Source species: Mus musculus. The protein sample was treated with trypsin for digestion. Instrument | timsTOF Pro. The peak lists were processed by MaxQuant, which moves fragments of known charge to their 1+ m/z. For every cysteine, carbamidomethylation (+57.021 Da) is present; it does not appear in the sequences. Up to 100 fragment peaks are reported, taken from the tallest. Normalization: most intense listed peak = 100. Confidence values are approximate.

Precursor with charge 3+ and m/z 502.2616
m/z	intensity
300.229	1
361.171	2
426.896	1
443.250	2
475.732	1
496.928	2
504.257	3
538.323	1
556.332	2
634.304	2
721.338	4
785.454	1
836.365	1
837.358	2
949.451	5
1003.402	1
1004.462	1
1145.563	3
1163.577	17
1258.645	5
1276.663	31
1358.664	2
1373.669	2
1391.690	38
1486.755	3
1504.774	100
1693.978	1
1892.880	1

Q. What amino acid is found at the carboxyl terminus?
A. K = lysine.

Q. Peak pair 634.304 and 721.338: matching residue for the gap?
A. A gap of 87.034 fits serine (S), residue mass 87.032.

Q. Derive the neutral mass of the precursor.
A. First m/z − 1.00728, then × 3: 1503.763 Da.

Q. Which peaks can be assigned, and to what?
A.
mz,ion
634.30,y5
721.34,y6
361.17,y6^2
836.37,y7
949.45,y8
1163.58,y9
1276.66,y10
1391.69,y11
556.33,b4
1358.66,b11
1145.56,y9-H2O
1258.65,y10-H2O
1373.67,y11-H2O
538.32,b4-H2O
1504.77,precursor
443.25,int(DIK[hydroxyisobutyryl])

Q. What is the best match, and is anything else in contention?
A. LDIK[hydroxyisobutyryl]LDSEDKDK (90%)

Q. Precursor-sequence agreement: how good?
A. A theoretical m/z of 502.2629 puts the error at -2.6 ppm.

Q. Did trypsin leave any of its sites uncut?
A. 1 skipped, after K10.